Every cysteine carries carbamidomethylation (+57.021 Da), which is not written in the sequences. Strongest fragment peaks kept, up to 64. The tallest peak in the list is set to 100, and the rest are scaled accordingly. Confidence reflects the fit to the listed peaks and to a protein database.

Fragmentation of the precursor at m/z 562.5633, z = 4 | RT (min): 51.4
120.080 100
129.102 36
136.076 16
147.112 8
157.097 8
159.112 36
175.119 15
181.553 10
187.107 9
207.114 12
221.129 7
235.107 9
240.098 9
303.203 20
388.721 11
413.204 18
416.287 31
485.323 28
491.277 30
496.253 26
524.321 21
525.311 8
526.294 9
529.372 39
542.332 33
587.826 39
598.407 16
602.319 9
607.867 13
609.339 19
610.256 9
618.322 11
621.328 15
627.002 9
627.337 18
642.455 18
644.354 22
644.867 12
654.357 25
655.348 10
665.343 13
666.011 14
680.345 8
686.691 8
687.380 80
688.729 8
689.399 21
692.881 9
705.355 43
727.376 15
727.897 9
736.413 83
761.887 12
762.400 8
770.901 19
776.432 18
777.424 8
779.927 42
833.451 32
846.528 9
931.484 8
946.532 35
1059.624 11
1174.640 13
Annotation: 120.080 = imm(F), 175.119 = y1, 207.114 = internal-FS-CO, 235.107 = internal-FS, 388.721 = b7²⁺, 413.204 = internal-PSID, 491.277 = y13³⁺, 524.321 = b5-H2O, 525.311 = b5-NH3, 542.332 = b5, 587.826 = y10²⁺, 618.322 = y5, 689.399 = b6, 705.355 = y6, 727.897 = y13-NH3²⁺, 736.413 = y13²⁺, 776.432 = b7, 779.927 = y14²⁺, 833.451 = y7, 946.532 = y8, 1059.624 = y9, 1174.640 = y10
Peptide call: KLAQTFSPSIDILKSSNLER, high
Mods: none; Chemical formula: C99H167N27O32; Calculated mass: 2246.2270 Da; Precursor error: -1.3 ppm; Bond coverage: 10 of 19; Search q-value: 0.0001; Source protein: Threonine synthase-like 1 (THNSL1, Q8IYQ7); Organism: Homo sapiens; Residues the ladder does not order: K1-T5, P8-I10, S16-E19

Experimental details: The sample derives from Homo sapiens. The study asks whether N-terminal cysteine proteins are acetylated by NatA or oxidised by the oxygen-sensing enzyme ADO. Here, FLAG-tagged JunB was immunoprecipitated from ADO knockout HAP1 cells treated with control siRNA or siRNA against NAA10 or NAA20, with two biological replicates each. The JunB N-terminal acetylation status was then determined by LC-MS/MS. Sample details: strain: HAP1; material: cells; genotype: ADO knockout, transfected with JUNB-FLAG plasmid; health: chronic myelogenous leukemia derived cell line; treatment: non-targeting control siRNA; dose: 25 nM siRNA; medium: IMDM; extract: JUNB-FLAG immunoprecipitation (Flag-Trap), Arg-C digest. Spectra from Orbitrap Eclipse, fragmentation method HCD.